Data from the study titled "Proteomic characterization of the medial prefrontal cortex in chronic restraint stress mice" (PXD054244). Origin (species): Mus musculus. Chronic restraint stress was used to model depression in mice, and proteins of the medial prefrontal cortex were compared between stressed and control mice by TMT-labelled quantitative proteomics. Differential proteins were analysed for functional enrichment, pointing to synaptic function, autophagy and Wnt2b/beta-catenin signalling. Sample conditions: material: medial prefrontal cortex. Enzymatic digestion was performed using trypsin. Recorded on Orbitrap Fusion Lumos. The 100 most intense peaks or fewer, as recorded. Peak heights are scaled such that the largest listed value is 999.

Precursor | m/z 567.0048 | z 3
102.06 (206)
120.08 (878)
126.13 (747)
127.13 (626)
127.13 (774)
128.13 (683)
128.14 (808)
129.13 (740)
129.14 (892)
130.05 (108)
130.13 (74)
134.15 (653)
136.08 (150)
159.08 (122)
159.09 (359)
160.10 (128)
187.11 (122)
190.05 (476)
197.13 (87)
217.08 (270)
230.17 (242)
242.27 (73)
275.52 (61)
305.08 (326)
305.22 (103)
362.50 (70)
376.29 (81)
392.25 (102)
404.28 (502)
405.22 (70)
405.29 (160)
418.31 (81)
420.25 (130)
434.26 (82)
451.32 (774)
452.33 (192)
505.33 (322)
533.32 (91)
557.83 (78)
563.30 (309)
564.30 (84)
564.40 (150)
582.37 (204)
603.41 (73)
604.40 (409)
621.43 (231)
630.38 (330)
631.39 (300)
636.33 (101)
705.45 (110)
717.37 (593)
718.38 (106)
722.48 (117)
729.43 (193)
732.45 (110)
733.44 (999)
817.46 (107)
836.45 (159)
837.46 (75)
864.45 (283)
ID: (+304.21)-EEPGFLTGLK(+304.21) (99%)
PTMs: a TMTpro tag on the N-terminus and a TMTpro tag on K10 | Calculated mass: 1697.9849 Da | Precursor mass error: +4.5 ppm | Source protein: HECT domain E3 ubiquitin protein ligase 4 (Hectd4, E9Q2E4) | Location: 1050-1059 | Protein's organism: Mus musculus | Residues the ladder does not order: P3-G4
Annotated peaks: 451.32 is y1, 564.40 is y2, 621.43 is y3, 722.48 is y4, 434.26 is b1, 563.30 is b2, 717.37 is b4, 864.45 is b5, 604.40 is y3-NH3, 705.45 is y4-NH3, 102.06 is immonium E, 120.08 is immonium F, 305.22 is whole tag, 126.13 is reporter, 127.13 is reporter, 127.13 is reporter, 128.13 is reporter, 128.14 is reporter, 129.13 is reporter, 129.14 is reporter, 130.13 is reporter, 134.15 is reporter, 452.33 is y1 M+1, 564.30 is b2 M+1, 718.38 is b4 M+1